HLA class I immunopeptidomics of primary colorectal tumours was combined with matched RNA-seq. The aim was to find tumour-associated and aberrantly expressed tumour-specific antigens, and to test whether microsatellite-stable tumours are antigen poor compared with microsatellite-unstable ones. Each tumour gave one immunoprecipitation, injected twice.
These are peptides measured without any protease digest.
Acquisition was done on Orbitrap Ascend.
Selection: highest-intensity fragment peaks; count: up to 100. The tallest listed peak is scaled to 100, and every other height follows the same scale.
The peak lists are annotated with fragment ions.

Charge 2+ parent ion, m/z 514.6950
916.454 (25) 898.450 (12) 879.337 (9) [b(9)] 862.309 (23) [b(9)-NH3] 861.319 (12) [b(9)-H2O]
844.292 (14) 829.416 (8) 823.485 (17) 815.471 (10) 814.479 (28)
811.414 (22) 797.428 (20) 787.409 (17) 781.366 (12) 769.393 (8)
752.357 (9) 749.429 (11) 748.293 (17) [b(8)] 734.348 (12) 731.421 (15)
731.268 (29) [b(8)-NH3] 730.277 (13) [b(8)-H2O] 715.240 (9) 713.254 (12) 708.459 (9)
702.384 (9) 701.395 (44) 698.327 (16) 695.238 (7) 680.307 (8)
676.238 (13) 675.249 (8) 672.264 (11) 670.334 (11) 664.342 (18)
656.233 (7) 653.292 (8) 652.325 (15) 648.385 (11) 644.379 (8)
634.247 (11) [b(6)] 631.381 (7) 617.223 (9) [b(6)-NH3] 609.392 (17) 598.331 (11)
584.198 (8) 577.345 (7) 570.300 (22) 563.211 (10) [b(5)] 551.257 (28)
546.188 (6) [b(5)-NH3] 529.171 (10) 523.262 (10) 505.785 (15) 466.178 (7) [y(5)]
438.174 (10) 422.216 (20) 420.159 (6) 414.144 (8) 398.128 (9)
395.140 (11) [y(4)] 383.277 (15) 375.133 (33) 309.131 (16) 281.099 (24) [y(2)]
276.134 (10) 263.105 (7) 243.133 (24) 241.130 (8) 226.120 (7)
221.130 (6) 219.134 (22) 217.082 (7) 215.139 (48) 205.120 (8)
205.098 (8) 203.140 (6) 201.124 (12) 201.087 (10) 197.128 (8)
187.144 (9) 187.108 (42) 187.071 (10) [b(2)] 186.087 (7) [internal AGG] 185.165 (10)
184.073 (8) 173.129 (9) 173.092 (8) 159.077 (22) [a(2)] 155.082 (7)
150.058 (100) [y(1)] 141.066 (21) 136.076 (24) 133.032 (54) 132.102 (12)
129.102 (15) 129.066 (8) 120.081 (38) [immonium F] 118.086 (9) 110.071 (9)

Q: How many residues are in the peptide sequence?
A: Length: 10 residues.

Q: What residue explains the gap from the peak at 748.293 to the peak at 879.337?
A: For a gap of 131.044, the match is methionine (M), with residue mass 131.040.

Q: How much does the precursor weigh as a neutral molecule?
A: By the relation M = (m/z − 1.00728) × 2, M is 1027.375 Da.

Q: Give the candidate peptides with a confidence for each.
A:
1) GEFDNAGGMM 99%

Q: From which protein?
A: Serine/threonine-protein phosphatase PP1-beta catalytic subunit (PPP1CB, P62140), residues 273 to 282.